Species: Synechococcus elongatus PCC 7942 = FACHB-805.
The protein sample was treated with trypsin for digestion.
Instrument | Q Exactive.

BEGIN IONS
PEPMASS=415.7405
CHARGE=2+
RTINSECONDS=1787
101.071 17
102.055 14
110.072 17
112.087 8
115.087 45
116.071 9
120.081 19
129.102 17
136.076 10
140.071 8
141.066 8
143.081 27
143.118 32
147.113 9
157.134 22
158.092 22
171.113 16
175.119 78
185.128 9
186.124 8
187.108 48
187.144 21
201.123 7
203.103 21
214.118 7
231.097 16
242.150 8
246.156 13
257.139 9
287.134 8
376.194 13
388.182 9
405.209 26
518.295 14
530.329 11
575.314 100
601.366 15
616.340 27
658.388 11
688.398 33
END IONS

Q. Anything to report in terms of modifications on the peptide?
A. No modifications to list.

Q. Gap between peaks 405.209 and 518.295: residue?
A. The separation is 113.086, consistent with leucine or isoleucine (L/I) at residue mass 113.084.

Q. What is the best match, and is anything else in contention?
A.
- AALGITER - near certain

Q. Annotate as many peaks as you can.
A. 175.119 y1, 405.209 y3, 518.295 y4, 575.314 y5, 688.398 y6, 143.081 b2, 158.092 y1-17, 287.134 y2-17, 388.182 y3-17, 115.087 a2, 143.118 internal LG-28, 157.134 internal AL-28, 171.113 internal LG, 185.128 internal AL, 203.103 internal TE-28, 231.097 internal TE, 242.150 internal ALG, 102.055 imm. E, 112.087 imm. R-17